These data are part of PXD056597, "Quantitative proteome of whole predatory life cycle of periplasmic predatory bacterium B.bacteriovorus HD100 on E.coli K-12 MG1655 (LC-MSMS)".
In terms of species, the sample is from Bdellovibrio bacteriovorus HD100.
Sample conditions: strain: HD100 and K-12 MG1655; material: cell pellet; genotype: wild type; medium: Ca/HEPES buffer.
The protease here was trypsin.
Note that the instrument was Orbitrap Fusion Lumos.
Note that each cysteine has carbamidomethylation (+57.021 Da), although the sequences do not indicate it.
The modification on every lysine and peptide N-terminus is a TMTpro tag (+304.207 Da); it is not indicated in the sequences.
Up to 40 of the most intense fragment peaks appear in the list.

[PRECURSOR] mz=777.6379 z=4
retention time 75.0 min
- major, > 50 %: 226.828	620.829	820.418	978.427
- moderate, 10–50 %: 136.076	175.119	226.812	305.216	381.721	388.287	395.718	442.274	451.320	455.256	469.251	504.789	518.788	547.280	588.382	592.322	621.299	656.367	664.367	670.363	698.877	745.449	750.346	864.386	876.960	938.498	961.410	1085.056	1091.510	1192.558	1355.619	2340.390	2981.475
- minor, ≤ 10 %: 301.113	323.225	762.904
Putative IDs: {"HPNHFVFGVGQDLYTINNETDMVR": "99%"}
Mods: only the fixed ones; Calculated mass: 3106.5255 Da; Precursor error: -1.0 ppm; Backbone bonds with an ion: 18 of 23; Organism: Bdellovibrio bacteriovorus
Peaks accounted for:
136.076 imm(Y)
175.119 y1
301.113 internal GQD
305.216 whole tag
395.718 b4^2+
442.274 b1
469.251 b5^2+
518.788 b6^2+
547.280 b12^3+
592.322 b7^2+
620.829 b8^2+
621.299 y5
670.363 b9^2+
698.877 b10^2+
750.346 y6
762.904 b11^2+
820.418 b12^2+
864.386 y7
876.960 b13^2+
961.410 y8-NH3
978.427 y8
1091.510 y9
1192.558 y10
1355.619 y11